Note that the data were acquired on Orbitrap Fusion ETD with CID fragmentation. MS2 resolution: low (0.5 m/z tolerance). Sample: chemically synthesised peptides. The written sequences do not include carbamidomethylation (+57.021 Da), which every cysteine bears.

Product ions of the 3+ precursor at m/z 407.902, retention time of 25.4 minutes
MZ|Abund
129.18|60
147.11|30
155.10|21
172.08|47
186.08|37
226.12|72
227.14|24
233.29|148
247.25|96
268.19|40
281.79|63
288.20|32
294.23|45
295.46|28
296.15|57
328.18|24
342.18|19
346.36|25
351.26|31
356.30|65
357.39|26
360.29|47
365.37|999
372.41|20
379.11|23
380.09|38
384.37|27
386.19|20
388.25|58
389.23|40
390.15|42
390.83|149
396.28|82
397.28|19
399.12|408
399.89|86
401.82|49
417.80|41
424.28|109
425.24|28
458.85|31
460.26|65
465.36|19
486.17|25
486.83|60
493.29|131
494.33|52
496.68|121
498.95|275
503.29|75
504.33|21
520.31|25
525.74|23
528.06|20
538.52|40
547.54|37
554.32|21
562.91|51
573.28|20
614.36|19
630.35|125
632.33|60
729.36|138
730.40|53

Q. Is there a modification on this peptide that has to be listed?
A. Nope.

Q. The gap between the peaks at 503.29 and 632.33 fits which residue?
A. The peaks are 129.04 apart, matching glutamate (E) with residue mass 129.04.

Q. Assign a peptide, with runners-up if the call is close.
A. PKPGLPEDLQK
Est. probability: 0.99

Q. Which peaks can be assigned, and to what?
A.
147.11  y1
388.25  y3
503.29  y4
632.33  y5
729.36  y6
365.37  y6^2
498.95  y9^2
562.91  y10^2
226.12  b2
493.29  b5
247.25  b5^2
494.33  b5 isotope
504.33  y4 isotope
730.40  y6 isotope

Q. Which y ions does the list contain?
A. y1, y3, y4, y5, y6, y9 and y10.

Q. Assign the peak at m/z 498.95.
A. The ion y9^2 accounts for m/z 498.95: the last 9 residues (PGLPEDLQK), charge 2+.